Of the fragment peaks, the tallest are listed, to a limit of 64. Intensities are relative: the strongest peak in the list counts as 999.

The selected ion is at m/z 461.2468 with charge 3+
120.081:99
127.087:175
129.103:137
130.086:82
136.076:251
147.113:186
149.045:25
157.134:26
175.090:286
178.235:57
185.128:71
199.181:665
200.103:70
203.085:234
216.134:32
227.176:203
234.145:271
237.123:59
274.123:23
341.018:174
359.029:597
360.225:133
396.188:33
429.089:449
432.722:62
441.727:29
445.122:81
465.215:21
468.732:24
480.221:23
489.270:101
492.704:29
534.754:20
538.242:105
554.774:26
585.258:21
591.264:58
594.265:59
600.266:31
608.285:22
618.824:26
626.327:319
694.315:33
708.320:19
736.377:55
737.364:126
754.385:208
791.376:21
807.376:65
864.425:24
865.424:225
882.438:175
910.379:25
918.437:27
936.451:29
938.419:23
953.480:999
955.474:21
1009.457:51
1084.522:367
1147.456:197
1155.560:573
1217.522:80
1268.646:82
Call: LLAMAQQHEGGVK, probability 0.99
Molecular formula: C59H100N18O18S
Theoretical neutral mass: 1380.7184 Da
Error: +0.1 ppm
Intensity explained: 62%
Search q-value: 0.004
Order not shown by the fragments: G10-V12
What each peak is: 147.113 = y1; 360.225 = y4; 489.270 = y5; 626.327 = y6; 754.385 = y7; 882.438 = y8; 441.727 = y8²⁺; 953.480 = y9; 1084.522 = y10; 1155.560 = y11; 1268.646 = y12; 227.176 = b2; 129.103 = y1-H2O; 130.086 = y1-NH3; 736.377 = y7-H2O; 737.364 = y7-NH3; 865.424 = y8-NH3; 432.722 = y8-H2O²⁺; 936.451 = y9-NH3; 468.732 = y9-NH3²⁺; 199.181 = a2; 157.134 = internal-LA-CO; 175.090 = internal-AM-CO; 185.128 = internal-LA; 200.103 = internal-AQ; 203.085 = internal-AM; 274.123 = internal-AMA

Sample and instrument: Species in the dataset: Spodoptera frugiperda and Trichoplusia ni. The sample: strain: High Five; material: cells; extract: tryptic peptides, high pH reversed-phase prefractionated; method: MaxQuant Andromeda peak list, HCD FTMS. Proteolytic enzyme: trypsin. Where isotope peaks gave a fragment's charge, it was converted to its singly charged m/z.